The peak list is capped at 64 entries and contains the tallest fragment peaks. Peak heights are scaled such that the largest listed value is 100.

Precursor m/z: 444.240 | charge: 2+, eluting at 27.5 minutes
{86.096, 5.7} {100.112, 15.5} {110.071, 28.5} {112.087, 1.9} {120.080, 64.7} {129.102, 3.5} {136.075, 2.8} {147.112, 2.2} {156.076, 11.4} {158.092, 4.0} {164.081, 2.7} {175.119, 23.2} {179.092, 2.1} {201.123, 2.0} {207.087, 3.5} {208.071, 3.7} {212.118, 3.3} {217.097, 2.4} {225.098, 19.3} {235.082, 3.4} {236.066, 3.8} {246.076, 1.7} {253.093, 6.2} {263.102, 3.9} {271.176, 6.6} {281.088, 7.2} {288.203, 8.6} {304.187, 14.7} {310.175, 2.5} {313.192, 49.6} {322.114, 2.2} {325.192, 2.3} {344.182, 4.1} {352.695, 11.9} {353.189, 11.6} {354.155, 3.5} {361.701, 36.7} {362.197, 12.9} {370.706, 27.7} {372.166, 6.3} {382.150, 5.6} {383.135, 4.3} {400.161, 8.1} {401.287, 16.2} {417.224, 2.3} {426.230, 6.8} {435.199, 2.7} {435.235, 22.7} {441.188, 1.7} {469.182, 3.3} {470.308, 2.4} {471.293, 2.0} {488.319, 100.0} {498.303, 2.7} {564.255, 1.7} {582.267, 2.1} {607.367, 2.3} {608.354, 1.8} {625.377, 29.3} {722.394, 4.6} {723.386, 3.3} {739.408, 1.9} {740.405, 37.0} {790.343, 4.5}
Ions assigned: 86.096 is imm. L/I, 110.071 is imm. H, 112.087 is imm. R-NH3, 120.080 is imm. F, 158.092 is y1-NH3, 175.119 is y1, 201.123 is internal-SI, 207.087 is internal-HS-H2O, 225.098 is internal-HS, 253.093 is internal-DH, 263.102 is b2, 271.176 is y2-NH3, 288.203 is y2, 304.187 is y5-H2O^2+, 313.192 is y5^2+, 361.701 is y6-H2O^2+, 362.197 is y6-NH3^2+, 370.706 is y6^2+, 372.166 is a3, 382.150 is b3-H2O, 400.161 is b3, 401.287 is y3, 435.235 is prec-H2O^2+, 469.182 is b4-H2O, 470.308 is y4-H2O, 471.293 is y4-NH3, 488.319 is y4, 582.267 is b5-H2O, 607.367 is y5-H2O, 608.354 is y5-NH3, 625.377 is y5, 722.394 is y6-H2O, 740.405 is y6
Putative peptide: FDHSILR 0.99
Molecular formula: C40H62N12O11 | Theoretical neutral mass: 886.4661 Da | Intensity explained: 81% | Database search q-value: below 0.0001 | Observed mass: 886.465 Da | Residues whose order the peaks leave open: none

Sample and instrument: Material from Prevotella intermedia ATCC 25611 = DSM 20706 was analysed. Conditions of this sample: strain: ATCC 25611. Protein digestion was performed with trypsin. The spectra were recorded on Orbitrap Fusion Lumos.